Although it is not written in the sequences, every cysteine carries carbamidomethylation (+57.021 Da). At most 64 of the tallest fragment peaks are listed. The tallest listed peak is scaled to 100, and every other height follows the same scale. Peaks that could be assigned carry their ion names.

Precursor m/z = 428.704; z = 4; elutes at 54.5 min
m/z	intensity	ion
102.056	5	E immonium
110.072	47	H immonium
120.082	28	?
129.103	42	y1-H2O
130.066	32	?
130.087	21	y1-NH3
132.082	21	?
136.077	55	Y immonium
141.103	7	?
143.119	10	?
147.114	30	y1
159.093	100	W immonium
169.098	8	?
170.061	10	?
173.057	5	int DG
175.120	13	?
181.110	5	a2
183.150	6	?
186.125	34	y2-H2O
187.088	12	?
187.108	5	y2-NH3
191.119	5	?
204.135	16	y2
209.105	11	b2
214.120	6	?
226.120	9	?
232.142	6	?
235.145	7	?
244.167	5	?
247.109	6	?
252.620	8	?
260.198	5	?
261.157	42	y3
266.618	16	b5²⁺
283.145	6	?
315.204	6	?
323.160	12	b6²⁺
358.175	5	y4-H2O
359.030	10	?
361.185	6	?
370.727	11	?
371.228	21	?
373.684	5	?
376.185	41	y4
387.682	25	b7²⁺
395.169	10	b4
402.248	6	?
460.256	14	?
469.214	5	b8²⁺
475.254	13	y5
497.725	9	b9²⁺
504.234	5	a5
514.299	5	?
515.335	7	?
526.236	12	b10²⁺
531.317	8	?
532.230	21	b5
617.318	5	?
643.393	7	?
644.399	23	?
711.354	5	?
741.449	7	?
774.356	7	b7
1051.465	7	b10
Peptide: HAGEHLEYGGWVDGGK (99%)
Monoisotopic mass: 1710.7750 Da | Share of listed intensity explained: 63% | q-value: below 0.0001

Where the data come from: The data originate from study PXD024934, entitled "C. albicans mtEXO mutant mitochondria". The sample comes from Candida albicans. Experimental condition: material: isolated mitochondria; extract: FASP trypsin digest. Cleaved with trypsin. Instrument: LTQ Orbitrap Elite; fragmentation: HCD.